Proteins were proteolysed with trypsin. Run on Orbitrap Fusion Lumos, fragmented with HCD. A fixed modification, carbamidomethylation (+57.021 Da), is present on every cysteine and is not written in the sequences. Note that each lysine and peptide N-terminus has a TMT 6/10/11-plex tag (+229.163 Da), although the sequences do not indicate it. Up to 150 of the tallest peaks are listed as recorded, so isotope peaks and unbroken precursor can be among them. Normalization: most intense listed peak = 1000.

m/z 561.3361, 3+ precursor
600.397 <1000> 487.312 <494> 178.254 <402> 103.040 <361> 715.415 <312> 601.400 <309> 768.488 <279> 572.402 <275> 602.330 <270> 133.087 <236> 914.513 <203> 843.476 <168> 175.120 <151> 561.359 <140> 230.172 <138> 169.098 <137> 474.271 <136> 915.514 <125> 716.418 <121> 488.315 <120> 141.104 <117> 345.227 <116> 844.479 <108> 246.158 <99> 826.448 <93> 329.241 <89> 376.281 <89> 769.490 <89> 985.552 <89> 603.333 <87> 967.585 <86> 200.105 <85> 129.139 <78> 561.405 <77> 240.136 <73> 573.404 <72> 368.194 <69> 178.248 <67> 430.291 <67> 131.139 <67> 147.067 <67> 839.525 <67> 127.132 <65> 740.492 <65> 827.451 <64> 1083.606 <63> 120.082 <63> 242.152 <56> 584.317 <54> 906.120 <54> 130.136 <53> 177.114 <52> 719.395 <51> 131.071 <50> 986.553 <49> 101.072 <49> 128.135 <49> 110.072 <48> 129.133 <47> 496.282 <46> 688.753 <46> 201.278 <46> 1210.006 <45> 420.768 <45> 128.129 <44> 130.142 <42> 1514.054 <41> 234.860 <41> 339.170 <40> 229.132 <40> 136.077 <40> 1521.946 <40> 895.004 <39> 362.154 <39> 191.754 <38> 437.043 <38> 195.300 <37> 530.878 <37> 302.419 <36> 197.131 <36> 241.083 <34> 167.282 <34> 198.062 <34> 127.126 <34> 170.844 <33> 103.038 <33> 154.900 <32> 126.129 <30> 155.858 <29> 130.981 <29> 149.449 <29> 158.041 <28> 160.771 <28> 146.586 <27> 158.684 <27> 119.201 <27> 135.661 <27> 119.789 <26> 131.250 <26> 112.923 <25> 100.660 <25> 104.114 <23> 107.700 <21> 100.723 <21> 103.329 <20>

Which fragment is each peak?
175.120: y1 | 246.158: y2 | 345.227: y3 | 474.271: y4 | 602.330: y5 | 715.415: y6 | 843.476: y7 | 914.513: y8 | 985.552: y9 | 329.241: b1 | 430.291: b2 | 487.312: b3 | 600.397: b4 | 768.488: b6 | 839.525: b7 | 967.585: b8 | 229.132: y2-NH3 | 584.317: y5-H2O | 826.448: y7-NH3 | 572.402: a4 | 740.492: a6 | 141.104: int(PA-CO) | 169.098: int(PA) | 200.105: int(AQ) | 240.136: int(PAA) | 242.152: int(QI) | 368.194: int(PAAQ) | 101.072: immonium Q | 230.172: tag ion | 126.129: tag reporter | 127.126: tag reporter | 127.132: tag reporter | 128.129: tag reporter | 128.135: tag reporter | 129.133: tag reporter | 129.139: tag reporter | 130.136: tag reporter | 130.142: tag reporter | 131.139: tag reporter | 488.315: b3 iso1 | 573.404: a4 iso1 | 601.400: b4 iso1 | 603.333: y5 iso1 | 716.418: y6 iso1 | 769.490: b6 iso1 | 827.451: y7-NH3 iso1 | 844.479: y7 iso1 | 915.514: y8 iso1 | 986.553: y9 iso1

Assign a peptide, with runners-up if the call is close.
VTGLPAAQIQEVAR
Conf.: confident, 99%

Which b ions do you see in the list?
b1, b2, b3, b4, b6, b7 and b8.

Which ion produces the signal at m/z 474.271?
m/z 474.271 = y4; the last 4 residues (EVAR), charge 1+.

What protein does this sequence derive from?
Nitrate reductase (napA, B8G227), residues 321 to 334.

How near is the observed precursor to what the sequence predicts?
Calculated m/z: 561.3315; error: +8.3 ppm.